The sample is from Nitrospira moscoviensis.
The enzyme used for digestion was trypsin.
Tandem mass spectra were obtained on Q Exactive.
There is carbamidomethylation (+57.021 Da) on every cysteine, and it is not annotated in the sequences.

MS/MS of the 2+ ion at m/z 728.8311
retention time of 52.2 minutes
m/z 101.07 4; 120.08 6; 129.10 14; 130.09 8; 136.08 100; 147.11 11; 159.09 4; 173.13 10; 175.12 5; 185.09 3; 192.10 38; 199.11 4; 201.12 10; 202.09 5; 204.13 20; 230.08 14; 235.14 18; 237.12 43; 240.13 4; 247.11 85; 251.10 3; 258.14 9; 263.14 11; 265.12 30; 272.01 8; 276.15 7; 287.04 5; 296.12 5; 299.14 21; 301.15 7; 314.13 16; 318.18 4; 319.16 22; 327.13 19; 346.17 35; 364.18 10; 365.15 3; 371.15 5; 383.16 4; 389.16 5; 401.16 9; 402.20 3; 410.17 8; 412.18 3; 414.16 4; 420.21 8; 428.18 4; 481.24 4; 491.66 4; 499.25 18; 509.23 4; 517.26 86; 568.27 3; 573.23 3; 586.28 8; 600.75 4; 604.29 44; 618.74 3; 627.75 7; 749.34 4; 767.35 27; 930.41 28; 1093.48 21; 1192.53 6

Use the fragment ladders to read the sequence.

Precursor m/z 728.8311, charge 2+, neutral mass 1455.648 Da.

From the C-terminus, the y series, with water plus one proton (19.018) as its origin:
y1 147.11: +128.09 = K
y2 204.13: +57.02 = G
y3 319.16: +115.03 = D
y4 420.21: +101.05 = T
y5 517.26: +97.05 = P
y6 604.29: +87.03 = S
y7 767.35: +163.06 = Y
y8 930.41: +163.06 = Y
y9 1093.48: +163.07 = Y
The last y ion falls 363.17 short of MH+, which corresponds to a gap of unknown composition

b series read N-terminus first; origin at a proton (1.007):
b2 265.12: +264.11 = a gap consistent with T + Y
b3 364.18: +99.06 = V

Combined: (264.11 Da)VYYYSPTDGK. These steps give only the mass of each gap.

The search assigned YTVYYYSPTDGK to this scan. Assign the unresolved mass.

YT accounts for the 264.11 gap (calc. 264.111).
Its calculated mass is 1455.656 Da, and the precursor gives 1455.648.

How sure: near certain
Explained peaks:
mz,ion
129.10,y1-H2O
130.09,y1-NH3
136.08,immonium Y
147.11,y1
173.13,internal TV-CO
185.09,internal SP
199.11,internal PT
201.12,internal TV
204.13,y2
235.14,internal VY-CO
237.12,a2
247.11,b2-H2O
251.10,internal YS
263.14,internal VY
265.12,b2
296.12,internal PTD-H2O
299.14,internal YY-CO
301.15,y3-H2O
314.13,internal PTD
319.16,y3
327.13,internal YY
346.17,b3-H2O
364.18,b3
371.15,internal PTDG
401.16,internal SPTD
402.20,y4-H2O
414.16,internal YYS
420.21,y4
499.25,y5-H2O
509.23,b4-H2O
517.26,y5
586.28,y6-H2O
604.29,y6
749.34,y7-H2O
767.35,y7
930.41,y8
1093.48,y9